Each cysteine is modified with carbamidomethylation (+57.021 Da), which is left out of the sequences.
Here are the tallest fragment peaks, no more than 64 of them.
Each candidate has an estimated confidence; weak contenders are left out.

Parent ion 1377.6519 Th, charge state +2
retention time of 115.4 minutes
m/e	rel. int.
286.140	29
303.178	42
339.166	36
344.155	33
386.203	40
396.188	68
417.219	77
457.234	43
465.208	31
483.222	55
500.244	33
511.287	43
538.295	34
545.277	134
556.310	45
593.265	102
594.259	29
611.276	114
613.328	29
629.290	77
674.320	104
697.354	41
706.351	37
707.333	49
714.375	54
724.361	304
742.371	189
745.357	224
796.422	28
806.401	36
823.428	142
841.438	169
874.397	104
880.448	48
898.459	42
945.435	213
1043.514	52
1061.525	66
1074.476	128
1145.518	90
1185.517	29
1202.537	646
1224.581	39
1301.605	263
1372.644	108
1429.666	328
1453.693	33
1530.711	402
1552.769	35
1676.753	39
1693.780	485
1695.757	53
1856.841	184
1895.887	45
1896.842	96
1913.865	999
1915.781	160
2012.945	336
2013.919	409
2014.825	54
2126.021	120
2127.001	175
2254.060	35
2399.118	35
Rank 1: EGVAGSQLVGYYTGAVGAEAEAEQNQR (prob. 0.99)
Monoisotopic mass: 2753.2893 Da; Explained intensity: 82%; Bonds covered: 21 of 26; Taxon: Pseudomonas aeruginosa; Residues the ladder does not order: E1-V3, A4-S6, Q26-R27
Fragment ions:
286.140	b3
303.178	y2
339.166	b4-H2O
344.155	internal AGSQ
386.203	internal GSQL
396.188	b5-H2O
417.219	y3
483.222	b6-H2O
545.277	y4
611.276	b7-H2O
629.290	b7
674.320	y5
714.375	a8
724.361	b8-H2O
742.371	b8
745.357	y6
823.428	b9-H2O
841.438	b9
874.397	y7
880.448	b10-H2O
898.459	b10
945.435	y8
1043.514	b11-H2O
1061.525	b11
1074.476	y9
1145.518	y10
1185.517	y11-NH3
1202.537	y11
1224.581	b12
1301.605	y12
1372.644	y13
1429.666	y14
1453.693	b15
1530.711	y15
1552.769	b16
1676.753	y16-NH3
1693.780	y16
1856.841	y17
1896.842	y18-NH3
1913.865	y18
2012.945	y19
2126.021	y20
2254.060	y21

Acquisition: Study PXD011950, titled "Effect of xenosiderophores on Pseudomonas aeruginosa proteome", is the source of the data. This one is from Pseudomonas aeruginosa PAO1. Sample details: strain: PAO1; material: cell lysate; medium: iron-starvation medium. Protease: trypsin. These spectra were measured on Q Exactive.